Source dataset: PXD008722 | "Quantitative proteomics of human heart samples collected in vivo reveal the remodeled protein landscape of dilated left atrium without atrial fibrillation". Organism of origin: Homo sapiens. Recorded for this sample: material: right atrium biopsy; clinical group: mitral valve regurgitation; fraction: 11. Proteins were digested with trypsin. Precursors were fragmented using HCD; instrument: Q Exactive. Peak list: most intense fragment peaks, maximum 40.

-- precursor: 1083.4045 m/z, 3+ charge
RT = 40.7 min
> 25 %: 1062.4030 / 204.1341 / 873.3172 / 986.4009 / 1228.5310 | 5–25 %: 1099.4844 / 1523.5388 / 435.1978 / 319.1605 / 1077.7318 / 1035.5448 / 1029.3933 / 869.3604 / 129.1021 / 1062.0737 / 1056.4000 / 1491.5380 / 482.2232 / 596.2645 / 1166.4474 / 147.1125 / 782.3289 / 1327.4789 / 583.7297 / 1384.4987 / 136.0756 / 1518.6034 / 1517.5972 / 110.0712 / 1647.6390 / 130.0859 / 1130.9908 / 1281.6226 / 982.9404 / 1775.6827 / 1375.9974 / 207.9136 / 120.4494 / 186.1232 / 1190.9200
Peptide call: RYDYC(cam)DILEC(cam)EEEC(cam)M(ox)HC(cam)SGENYDGK, probability 99%
PTMs: carbamidomethylation on C5, carbamidomethylation on C10, carbamidomethylation on C14, oxidation on M15 and carbamidomethylation on C17
Elemental formula: C130H190N36O52S5
Calculated monoisotopic mass: 3247.1933 Da
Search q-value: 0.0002
Protein's organism: Homo sapiens
Fragment ions:
ion	m/z
imm H	110.0712
y1-H2O	129.1021
y1-NH3	130.0859
imm Y	136.0756
y1	147.1125
y2-H2O	186.1232
y2	204.1341
y3	319.1605
b3	435.1978
y4	482.2232
y10++	583.7297
y5	596.2645
y7	782.3289
y8	869.3604
b6	873.3172
b7	986.4009
y9	1029.3933
p-CH4SO+++	1062.0737
p-NH3+++	1077.7318
b8	1099.4844
y10	1166.4474
b9	1228.5310
b11	1517.5972
b11 isotope	1518.6034
b13	1775.6827